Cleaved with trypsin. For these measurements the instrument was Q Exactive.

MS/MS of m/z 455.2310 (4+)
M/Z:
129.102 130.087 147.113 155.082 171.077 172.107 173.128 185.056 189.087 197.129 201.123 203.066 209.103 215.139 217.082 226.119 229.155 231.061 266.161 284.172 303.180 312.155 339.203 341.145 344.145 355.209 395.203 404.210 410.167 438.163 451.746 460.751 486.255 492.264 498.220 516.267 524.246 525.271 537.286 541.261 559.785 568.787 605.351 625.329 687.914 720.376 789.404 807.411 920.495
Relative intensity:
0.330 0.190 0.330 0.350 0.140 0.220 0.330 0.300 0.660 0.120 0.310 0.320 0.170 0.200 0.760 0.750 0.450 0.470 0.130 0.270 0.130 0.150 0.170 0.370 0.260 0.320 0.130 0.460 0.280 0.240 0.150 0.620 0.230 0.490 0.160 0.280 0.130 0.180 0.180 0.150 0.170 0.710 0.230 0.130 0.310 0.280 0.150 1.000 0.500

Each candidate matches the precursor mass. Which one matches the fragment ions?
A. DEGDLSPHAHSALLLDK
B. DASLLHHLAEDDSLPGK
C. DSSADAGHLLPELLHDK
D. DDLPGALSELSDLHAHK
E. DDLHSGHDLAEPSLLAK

DDLPGALSELSDLHAHK (D). Ion types: b and y; matched: 1 for A, 1 for B, 2 for C, 17 for D and 4 for E.

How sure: 99%
Peak annotations:
* 129.102 = y1-H2O
* 130.087 = y1-NH3
* 147.113 = y1
* 155.082 = PG internal
* 173.128 = LS-CO internal
* 189.087 = SE-CO internal
* 201.123 = LS internal
* 203.066 = a2
* 209.103 = HA internal
* 217.082 = SE internal
* 226.119 = PGA internal
* 231.061 = b2
* 266.161 = y2-H2O
* 284.172 = y2
* 303.180 = y5++
* 339.203 = LPGA internal
* 344.145 = b3
* 355.209 = y3
* 395.203 = y7-H2O++
* 404.210 = y7++
* 451.746 = y8-H2O++
* 460.751 = y8++
* 492.264 = y4
* 498.220 = b5
* 516.267 = y9-H2O++
* 525.271 = y9++
* 559.785 = y10-H2O++
* 568.787 = y10++
* 605.351 = y5
* 625.329 = y11++
* 720.376 = y6
* 789.404 = y7-H2O
* 807.411 = y7
* 920.495 = y8